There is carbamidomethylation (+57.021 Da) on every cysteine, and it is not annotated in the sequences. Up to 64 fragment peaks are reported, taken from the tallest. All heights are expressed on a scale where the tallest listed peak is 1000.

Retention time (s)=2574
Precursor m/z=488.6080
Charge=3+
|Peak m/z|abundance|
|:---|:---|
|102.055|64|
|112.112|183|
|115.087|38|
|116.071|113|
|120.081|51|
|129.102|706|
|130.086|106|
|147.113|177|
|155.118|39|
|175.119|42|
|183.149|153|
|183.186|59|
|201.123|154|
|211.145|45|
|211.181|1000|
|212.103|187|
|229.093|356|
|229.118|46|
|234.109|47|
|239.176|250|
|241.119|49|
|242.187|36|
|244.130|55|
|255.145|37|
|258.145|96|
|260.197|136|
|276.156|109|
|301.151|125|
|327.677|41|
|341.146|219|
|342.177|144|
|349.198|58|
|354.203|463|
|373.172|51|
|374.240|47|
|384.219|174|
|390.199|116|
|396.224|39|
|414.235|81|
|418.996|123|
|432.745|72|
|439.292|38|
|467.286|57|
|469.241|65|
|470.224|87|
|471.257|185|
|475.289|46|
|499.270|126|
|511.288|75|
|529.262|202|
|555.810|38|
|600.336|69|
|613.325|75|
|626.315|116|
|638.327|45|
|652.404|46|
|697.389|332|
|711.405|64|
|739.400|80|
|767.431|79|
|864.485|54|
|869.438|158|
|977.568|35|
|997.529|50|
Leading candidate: [+26.0157]-LVDIKGDPIPNEK (0.85)
Calculated mass: 1462.8031 Da | Precursor error: -0.7 ppm | Matched intensity: 74% | Precursor neutral mass: 1462.802 Da
Identified fragments: 102.055 [imm E], 112.112 [a1], 129.102 [y1-H2O], 130.086 [y1-NH3], 147.113 [y1], 183.149 [int PI-CO], 201.123 [int DI-CO], 211.145 [int PI], 211.181 [a2], 212.103 [int PN], 229.118 [int DI], 239.176 [b2], 242.187 [int IK], 244.130 [y4(2+)], 258.145 [y2-H2O], 276.156 [y2], 301.151 [int KGD], 341.146 [int PNE], 349.198 [y6(2+)], 354.203 [b3], 373.172 [y3-NH3], 384.219 [b7(2+)], 390.199 [y3], 414.235 [int DIKG], 432.745 [b8(2+)], 439.292 [a4], 467.286 [b4], 469.241 [y4-H2O], 470.224 [y4-NH3], 499.270 [y9(2+)], 555.810 [y10(2+)], 600.336 [y5], 613.325 [y11(2+)], 652.404 [b6], 697.389 [y6], 767.431 [b7], 864.485 [b8], 869.438 [y8], 977.568 [b9], 997.529 [y9]

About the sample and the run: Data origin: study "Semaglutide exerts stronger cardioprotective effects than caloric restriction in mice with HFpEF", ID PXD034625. In terms of species, the sample is from Mus musculus. The sample: material: blood plasma. Digestion of the proteins employed trypsin. Ions fragmented via HCD.